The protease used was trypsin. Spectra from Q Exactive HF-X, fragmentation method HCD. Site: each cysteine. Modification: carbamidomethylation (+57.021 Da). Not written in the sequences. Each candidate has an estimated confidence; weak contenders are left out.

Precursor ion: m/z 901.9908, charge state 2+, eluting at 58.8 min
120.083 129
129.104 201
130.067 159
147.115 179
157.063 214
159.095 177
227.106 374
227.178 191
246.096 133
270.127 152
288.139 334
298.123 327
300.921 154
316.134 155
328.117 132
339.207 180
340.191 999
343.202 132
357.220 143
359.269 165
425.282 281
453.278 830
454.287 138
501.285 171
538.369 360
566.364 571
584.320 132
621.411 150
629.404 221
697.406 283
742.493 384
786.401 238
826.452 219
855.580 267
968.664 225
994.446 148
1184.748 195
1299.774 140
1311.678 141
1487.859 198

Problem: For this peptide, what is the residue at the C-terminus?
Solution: It is lysine (K).

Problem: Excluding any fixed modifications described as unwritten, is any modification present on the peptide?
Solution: No reportable modification.

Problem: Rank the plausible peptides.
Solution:
#1 EWSTDSELILNGVVIK, very strong, 99%

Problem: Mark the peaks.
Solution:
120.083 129 unknown
129.104 201 y1-H2O
130.067 159 unknown
147.115 179 y1
157.063 214 unknown
159.095 177 imm. W
227.106 374 unknown
227.178 191 unknown
246.096 133 unknown
270.127 152 unknown
288.139 334 a2
298.123 327 b2-H2O
300.921 154 unknown
316.134 155 b2
328.117 132 unknown
339.207 180 unknown
340.191 999 unknown
343.202 132 unknown
357.220 143 unknown
359.269 165 y3
425.282 281 unknown
453.278 830 unknown
454.287 138 unknown
501.285 171 unknown
538.369 360 unknown
566.364 571 unknown
584.320 132 unknown
621.411 150 unknown
629.404 221 y6
697.406 283 unknown
742.493 384 y7
786.401 238 unknown
826.452 219 unknown
855.580 267 y8
968.664 225 y9
994.446 148 unknown
1184.748 195 y11
1299.774 140 y12
1311.678 141 unknown
1487.859 198 y14

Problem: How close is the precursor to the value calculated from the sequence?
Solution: Theoretical m/z = 901.9804, thus error = +11.6 ppm.

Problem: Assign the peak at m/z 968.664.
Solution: m/z: 968.664 | Ion: y9 | Description: the last 9 residues (LILNGVVIK), charge 1+

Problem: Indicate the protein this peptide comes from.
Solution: Thiol reductant ABC exporter subunit CydD (cydD, A0A1D2KGK7, Brochothrix thermosphacta), residues 324 to 339 (not unique: other genes encoding it, 1).

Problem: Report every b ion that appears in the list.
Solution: b2.